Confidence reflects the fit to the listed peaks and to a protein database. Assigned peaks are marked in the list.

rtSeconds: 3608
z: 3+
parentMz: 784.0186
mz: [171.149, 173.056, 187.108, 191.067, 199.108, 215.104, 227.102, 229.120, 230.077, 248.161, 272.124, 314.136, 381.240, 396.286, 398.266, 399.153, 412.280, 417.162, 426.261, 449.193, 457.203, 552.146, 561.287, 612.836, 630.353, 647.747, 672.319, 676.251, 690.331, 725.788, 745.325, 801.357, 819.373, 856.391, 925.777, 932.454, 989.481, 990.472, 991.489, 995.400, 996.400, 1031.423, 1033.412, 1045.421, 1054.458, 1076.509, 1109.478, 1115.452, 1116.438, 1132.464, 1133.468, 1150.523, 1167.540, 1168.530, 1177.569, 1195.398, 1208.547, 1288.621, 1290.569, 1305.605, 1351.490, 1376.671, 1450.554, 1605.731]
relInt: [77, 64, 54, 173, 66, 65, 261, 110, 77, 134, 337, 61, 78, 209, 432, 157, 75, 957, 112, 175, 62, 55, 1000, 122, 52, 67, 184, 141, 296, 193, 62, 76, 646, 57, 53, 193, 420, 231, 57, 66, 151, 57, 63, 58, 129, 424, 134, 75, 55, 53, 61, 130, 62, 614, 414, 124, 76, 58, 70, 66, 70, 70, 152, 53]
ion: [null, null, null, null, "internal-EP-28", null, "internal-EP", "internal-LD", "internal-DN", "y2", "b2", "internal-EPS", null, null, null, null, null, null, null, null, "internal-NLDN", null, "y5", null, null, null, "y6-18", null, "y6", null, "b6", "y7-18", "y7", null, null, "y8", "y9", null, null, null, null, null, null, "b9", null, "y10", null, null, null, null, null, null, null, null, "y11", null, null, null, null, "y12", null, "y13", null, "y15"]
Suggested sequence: [+43.0058]-VEMDNLDNAQTSGIEEPSETK (0.99)
Mods: carbamylation on the N-terminus; Formula: C94H152N26O42S; Share of listed intensity explained: 46%; From protein: Remodeling and spacing factor 1 (RSF1, Q96T23); Protein positions: 678-698; Neutral mass: 2349.034 Da; Order not fixed by the main ion series: V1-E2, M3-L6, D7-N8, P17-E19, T20-K21

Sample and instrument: Sample origin: Homo sapiens. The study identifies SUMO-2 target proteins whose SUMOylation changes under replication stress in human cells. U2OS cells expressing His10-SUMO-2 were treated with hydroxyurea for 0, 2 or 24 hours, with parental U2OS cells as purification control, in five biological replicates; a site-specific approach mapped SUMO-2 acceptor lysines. Sample details: strain: U2OS; treatment: hydroxyurea; time: 24 h; extract: His10-SUMO-2 conjugate purification (denaturing). The digest was prepared with trypsin. The peptide ions were fragmented by HCD.